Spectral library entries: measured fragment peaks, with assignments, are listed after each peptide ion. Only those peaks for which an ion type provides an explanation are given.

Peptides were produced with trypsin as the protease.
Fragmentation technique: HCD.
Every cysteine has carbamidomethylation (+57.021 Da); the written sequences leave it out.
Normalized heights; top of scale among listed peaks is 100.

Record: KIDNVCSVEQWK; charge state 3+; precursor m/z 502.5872
159.091 43 imm W
333.193 64 y2
443.238 20 y3-H2O
444.224 39 y3-NH3
454.231 79 b4-NH3
461.251 26 y3
471.259 72 b4
542.329 30 a5
553.299 40 b5-NH3
570.326 66 b5
572.286 19 y4-H2O
590.295 67 y4
689.365 41 y5
776.396 100 y6
936.426 34 y7
Reliability: 99%

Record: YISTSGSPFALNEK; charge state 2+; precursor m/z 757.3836
161.092 4 internal-ST-CO
171.077 6 internal-ST-H2O
173.129 6 internal-IS-CO
189.087 6 internal-ST
201.123 7 internal-IS
249.160 100 a2
258.144 3 y2-H2O
276.157 3 y2
277.155 24 b2
316.166 6 internal-PFA
346.176 6 b3-H2O
364.190 7 b3
390.197 13 y3
409.724 4 y7++
503.285 10 y4
574.321 11 y5
800.431 3 y7-H2O
801.416 4 y7-NH3
818.444 33 y7
905.474 6 y8
962.500 20 y9
1049.530 21 y10
1150.569 8 y11
1219.597 5 y12-H2O
1237.607 51 y12
Reliability: 99%